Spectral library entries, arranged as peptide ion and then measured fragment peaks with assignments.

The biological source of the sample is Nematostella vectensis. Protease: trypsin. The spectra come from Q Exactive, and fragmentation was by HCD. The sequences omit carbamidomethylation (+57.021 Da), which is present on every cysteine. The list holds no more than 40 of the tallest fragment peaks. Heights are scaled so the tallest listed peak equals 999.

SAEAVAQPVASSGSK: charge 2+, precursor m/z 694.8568
97.73, int 29
101.07, int 54 imm Q
102.06, int 60 imm E
103.50, int 26
110.07, int 58
129.10, int 120 y1-H2O
131.08, int 161 a2
147.11, int 40 y1
159.08, int 372 b2
171.11, int 56 AV internal
187.11, int 188
200.10, int 56 AQ internal
201.09, int 180 AE internal
270.11, int 47 b3-H2O
272.12, int 92 AEA internal
288.12, int 396 b3
331.16, int 48 a4
341.15, int 148 b4-H2O
347.14, int 25
359.16, int 632 b4
359.20, int 28
378.20, int 65 y4
413.20, int 48
430.23, int 71 a5
440.21, int 130 b5-H2O
458.23, int 200 b5
465.23, int 111 y5
511.25, int 51 b6-H2O
529.27, int 98 b6
536.27, int 146 y6
686.31, int 45
714.38, int 44 y8-H2O
732.39, int 999 y8
842.43, int 46 y9-H2O
843.42, int 165 y9-NH3
860.45, int 178 y9
931.49, int 689 y10
1030.55, int 192 y11
1101.60, int 125 y12
1102.58, int 63
Conf.: almost certain, 99%

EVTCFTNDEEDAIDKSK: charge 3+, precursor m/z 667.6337
173.13, int 159
183.11, int 444
185.17, int 169
201.12, int 999 a2
211.11, int 135 b2-H2O
213.16, int 170
226.12, int 151
229.12, int 235 b2
234.15, int 152 y2
249.12, int 368
262.09, int 350
276.14, int 142
277.12, int 375
280.11, int 138
289.10, int 619
294.15, int 220
294.18, int 172
312.15, int 228 b3-H2O
355.16, int 135
362.24, int 141 y3
373.19, int 212
374.20, int 258
437.15, int 160
438.15, int 243
454.18, int 407
455.18, int 647
477.27, int 247 y4
633.35, int 214
645.37, int 178
661.39, int 140 y6
682.82, int 285 y12++
756.35, int 275 y13++
776.42, int 200 y7
836.37, int 141 y14++
886.89, int 253 y15++
887.38, int 169
900.40, int 454
902.44, int 250
905.46, int 143 y8
1029.43, int 204
Conf.: almost certain, 99%

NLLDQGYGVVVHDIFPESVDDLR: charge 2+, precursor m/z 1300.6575
200.14, int 116 a2
204.09, int 63
226.12, int 469
228.13, int 186 b2
229.16, int 63
288.20, int 398 y2
359.18, int 200
389.18, int 845
392.22, int 393
403.23, int 61 y3
436.26, int 72
445.27, int 57
472.26, int 175
569.31, int 181
570.31, int 186
599.32, int 264 y5-H2O
600.33, int 386
610.29, int 109
617.33, int 939 y5
618.34, int 999
682.39, int 131
827.48, int 257
828.47, int 477
861.44, int 65 y15-H2O++
930.45, int 331 y8
950.46, int 62
1064.53, int 128 y19-NH3++
1071.57, int 204
1077.53, int 69 y9
1158.52, int 66
1190.61, int 67 y10
1291.58, int 67
1292.11, int 129
1292.64, int 186
1305.63, int 130 y11
1442.69, int 201 y12
1541.76, int 164 y13
1640.84, int 128 y14
1641.80, int 65
1670.86, int 129 b15
Conf.: almost certain, 99%